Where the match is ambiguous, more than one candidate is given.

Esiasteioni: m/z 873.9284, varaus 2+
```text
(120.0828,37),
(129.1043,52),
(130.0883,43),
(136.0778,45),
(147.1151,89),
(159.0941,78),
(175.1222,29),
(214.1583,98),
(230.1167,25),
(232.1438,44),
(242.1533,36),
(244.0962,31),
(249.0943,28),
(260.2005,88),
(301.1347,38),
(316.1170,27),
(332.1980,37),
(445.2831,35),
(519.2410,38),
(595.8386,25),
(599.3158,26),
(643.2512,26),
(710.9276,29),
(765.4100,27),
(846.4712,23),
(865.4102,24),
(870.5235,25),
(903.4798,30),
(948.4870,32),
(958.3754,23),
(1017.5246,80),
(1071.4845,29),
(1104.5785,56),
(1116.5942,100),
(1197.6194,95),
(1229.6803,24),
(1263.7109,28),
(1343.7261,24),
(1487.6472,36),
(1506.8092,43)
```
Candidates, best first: {"DTMTGHWEIMGLDIK": "fairly high"}
Mods: none
Theoretical neutral mass: 1745.8117 Da
Precursor error: +17.5 ppm
Cleavages seen: 5 of 14
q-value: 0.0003
Precursor neutral mass: 1745.842 Da
Stretches of unproven order: D1-H6, W7-E8, M10-D13
Fragment ions:
  147.1151 y1
  260.2005 y2
  1104.5785 y9
  643.2512 b6
  958.3754 b8
  1071.4845 b9
  1487.6472 b13
  129.1043 y1-18
  130.0883 y1-17
  865.4102 precursor-17^2+
  159.0941 Imm-W
Likely also present: AFWNIVNWDEVAKR (2+), giving y1 175.1222, b4 519.2410, y7 903.4798, y8 1017.5246, y9 1116.5942, y10 1229.6803

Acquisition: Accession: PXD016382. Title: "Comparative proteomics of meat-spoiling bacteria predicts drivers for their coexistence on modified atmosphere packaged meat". Experimental condition: material: bacterial cells; medium: meat simulation medium; time: exponential growth phase. Protease for the digest: trypsin. For these measurements the instrument was Q Exactive HF-X and fragmentation was done by HCD.